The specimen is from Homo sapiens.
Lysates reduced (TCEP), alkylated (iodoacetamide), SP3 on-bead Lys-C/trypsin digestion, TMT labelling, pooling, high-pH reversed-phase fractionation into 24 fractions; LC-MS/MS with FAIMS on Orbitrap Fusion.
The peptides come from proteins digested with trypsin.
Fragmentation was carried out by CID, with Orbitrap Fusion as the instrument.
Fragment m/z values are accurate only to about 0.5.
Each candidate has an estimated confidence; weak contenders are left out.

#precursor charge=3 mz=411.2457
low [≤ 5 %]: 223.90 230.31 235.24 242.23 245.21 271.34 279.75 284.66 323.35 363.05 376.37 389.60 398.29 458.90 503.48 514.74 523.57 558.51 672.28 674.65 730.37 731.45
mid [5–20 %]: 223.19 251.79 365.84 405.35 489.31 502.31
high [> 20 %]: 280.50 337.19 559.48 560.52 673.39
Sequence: (+229.16)-VC(+57.02)ALGGS(-18.01)K(+229.16), 0.90
Mass error: -0.6 ppm; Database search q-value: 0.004; Organism: Homo sapiens; Measured neutral mass: 1230.715 Da
Assignments: 223.19 = y2(2+), 251.79 = y3(2+), 280.50 = y4(2+), 337.19 = b4(2+) or y5(2+), 365.84 = b5(2+), 405.35 = parent-18(3+), 489.31 = b2, 502.31 = y3, 503.48 = y3 13C, 559.48 = y4, 560.52 = b3, 673.39 = b4, 730.37 = b5, 731.45 = b5 13C